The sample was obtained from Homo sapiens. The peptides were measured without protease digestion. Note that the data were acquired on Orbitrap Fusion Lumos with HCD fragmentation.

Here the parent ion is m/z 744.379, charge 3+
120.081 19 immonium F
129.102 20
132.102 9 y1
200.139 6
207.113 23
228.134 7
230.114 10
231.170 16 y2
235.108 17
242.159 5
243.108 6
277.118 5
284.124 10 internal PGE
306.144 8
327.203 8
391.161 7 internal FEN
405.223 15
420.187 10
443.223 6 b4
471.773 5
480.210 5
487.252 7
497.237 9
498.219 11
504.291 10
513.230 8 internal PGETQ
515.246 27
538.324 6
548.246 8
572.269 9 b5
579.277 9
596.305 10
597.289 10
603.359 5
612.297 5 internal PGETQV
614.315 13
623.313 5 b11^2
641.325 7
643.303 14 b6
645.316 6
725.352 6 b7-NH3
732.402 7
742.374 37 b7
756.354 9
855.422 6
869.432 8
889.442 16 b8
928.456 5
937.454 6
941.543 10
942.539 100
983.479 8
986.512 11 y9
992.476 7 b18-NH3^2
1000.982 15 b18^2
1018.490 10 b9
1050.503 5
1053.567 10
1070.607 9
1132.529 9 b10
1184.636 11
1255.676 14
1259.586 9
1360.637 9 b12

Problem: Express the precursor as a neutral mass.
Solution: By the relation M = (m/z − 1.00728) × 3, M is 2230.115 Da.

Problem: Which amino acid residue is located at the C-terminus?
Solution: Leucine or isoleucine (L/I).

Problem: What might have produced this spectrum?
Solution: ADKQEAVFENLDKPGETQVI [0.99]

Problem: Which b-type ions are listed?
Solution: b4, b5, b6, b7, b8, b9, b10, b11, b12 and b18.

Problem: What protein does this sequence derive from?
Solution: Sulfide:quinone oxidoreductase, mitochondrial (SQOR, Q9Y6N5), residues 268 to 287.